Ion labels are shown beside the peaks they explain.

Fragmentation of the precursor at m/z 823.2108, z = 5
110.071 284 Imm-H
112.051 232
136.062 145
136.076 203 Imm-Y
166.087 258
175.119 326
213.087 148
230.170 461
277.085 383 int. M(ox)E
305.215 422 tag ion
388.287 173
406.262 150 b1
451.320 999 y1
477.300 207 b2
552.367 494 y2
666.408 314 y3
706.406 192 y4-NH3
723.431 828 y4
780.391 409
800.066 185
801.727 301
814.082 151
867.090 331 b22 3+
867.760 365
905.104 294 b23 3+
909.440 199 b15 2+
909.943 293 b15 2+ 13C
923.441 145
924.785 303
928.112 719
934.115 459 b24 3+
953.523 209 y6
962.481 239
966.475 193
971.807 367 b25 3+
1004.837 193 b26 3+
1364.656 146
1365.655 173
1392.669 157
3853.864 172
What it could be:
* (tmtpro)-TAPSGSEYRHPGASDRPQPTAMNSIVM(ox)ETGNTK(tmtpro) (confidence 0.55)
* (tmtpro)-TAPSGSEYRHPGASDRPQPTAM(ox)NSIVMETGNTK(tmtpro) (confidence 0.35)
The doubt is over which residue is modified.
Protein: Pleiotropic regulator 1 (PLRG1, O43660); Location: 141-173; Protein's organism: Homo sapiens; Observed mass: 4111.018 Da

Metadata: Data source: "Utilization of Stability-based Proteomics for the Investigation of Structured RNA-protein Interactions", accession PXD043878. The sample material stems from Homo sapiens. The sample: strain: LNCaP; material: nuclear lysate. The proteins had been digested by trypsin. Fragmentation: HCD; instrument: Orbitrap Exploris 480.